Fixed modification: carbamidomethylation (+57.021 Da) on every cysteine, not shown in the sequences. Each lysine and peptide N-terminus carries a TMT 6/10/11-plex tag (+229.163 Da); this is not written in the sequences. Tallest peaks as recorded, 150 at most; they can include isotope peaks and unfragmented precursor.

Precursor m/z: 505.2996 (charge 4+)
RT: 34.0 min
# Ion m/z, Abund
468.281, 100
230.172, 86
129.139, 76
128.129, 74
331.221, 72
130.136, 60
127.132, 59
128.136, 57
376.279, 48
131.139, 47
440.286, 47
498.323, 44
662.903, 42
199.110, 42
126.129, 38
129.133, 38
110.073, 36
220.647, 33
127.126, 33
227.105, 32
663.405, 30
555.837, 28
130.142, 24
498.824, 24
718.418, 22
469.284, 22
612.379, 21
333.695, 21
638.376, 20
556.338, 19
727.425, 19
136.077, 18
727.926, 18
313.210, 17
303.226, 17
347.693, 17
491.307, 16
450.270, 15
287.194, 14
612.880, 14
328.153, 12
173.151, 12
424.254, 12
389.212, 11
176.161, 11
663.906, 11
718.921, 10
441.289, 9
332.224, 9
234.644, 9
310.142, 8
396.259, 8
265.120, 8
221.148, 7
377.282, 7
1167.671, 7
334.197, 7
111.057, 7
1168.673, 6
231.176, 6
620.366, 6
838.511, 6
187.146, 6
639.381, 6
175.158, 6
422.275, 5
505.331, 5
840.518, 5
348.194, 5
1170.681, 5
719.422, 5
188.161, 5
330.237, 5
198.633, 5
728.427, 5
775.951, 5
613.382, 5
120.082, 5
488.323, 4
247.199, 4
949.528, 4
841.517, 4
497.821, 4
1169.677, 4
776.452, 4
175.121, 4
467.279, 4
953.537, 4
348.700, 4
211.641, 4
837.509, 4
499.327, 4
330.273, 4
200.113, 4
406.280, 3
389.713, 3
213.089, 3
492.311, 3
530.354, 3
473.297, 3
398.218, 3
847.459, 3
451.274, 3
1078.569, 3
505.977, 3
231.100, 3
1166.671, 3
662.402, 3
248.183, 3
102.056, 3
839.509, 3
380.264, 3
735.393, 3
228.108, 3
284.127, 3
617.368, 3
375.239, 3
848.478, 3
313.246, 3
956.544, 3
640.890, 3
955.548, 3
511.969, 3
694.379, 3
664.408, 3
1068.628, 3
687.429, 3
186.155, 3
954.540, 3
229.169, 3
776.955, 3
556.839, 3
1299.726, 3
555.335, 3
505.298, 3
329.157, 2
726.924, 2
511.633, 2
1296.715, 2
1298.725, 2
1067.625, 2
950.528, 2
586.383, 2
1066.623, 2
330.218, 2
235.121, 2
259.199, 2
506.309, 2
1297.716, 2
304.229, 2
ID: THPETLDKFDK
Est. probability: 99%
Elemental formula: C83[13C]12H151N18[15N]3O26
From protein: Myoglobin (Mb, P04247)
Protein positions: 36-46
Assigned peaks:
376.279	y1+ +K
491.307	y2+ +D
638.376	y3+ +F
498.323	y4++ +K
555.837	y5++ +D
612.379	y6++ +L
662.903	y7++ +T
727.425	y8++ +E
775.951	y9++ +P
331.221	b1+ +T
468.281	b2+ +H
234.644	b2++
694.379	b4+ +PE
347.693	b4++
398.218	b5++ +T
473.297	y2-H2O+
620.366	y3-H2O+
718.418	y8-H2O++
450.270	b2-H2O+
389.212	b5-H2O++
303.226	a1+
440.286	a2+
505.298	prec++++
199.110	int. PE-CO
213.089	int. ET-H2O
227.105	int. PE
231.100	int. ET
235.121	int. HP
310.142	int. PET-H2O
328.153	int. PET
586.383	int. LDK
687.429	int. TLDK
735.393	int. DKFD
102.056	imm E
110.073	imm H
120.082	imm F
230.172	intact tag
126.129	tag reporter
127.126	tag reporter
127.132	tag reporter
128.129	tag reporter
128.136	tag reporter
129.133	tag reporter
129.139	tag reporter
130.136	tag reporter
130.142	tag reporter
131.139	tag reporter
200.113	int. PE-CO isotope
228.108	int. PE isotope
231.176	intact tag isotope
304.229	a1+ isotope
329.157	int. PET isotope
332.224	b1+ isotope
348.194	b4++ isotope
348.700	b4++ 2nd isotope
377.282	y1+ isotope
389.713	b5-H2O++ isotope
441.289	a2+ isotope
451.274	b2-H2O+ isotope
469.284	b2+ isotope
492.311	y2+ isotope
498.824	y4++ isotope
499.327	y4++ 2nd isotope
556.338	y5++ isotope
556.839	y5++ 2nd isotope
612.880	y6++ isotope
613.382	y6++ 2nd isotope
639.381	y3+ isotope
663.405	y7++ isotope
663.906	y7++ 2nd isotope
664.408	y7++ 3rd isotope
718.921	y8-H2O++ isotope
719.422	y8-H2O++ 2nd isotope
727.926	y8++ isotope
728.427	y8++ 2nd isotope
776.452	y9++ isotope
776.955	y9++ 2nd isotope

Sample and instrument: Experimental condition: organism: Mus musculus; material: skin; treatment: vehicle (propylene glycol, ethanol, water); time: 1 week; fraction: 4. Proteins were subjected to digestion with trypsin. Acquired on Q Exactive with HCD.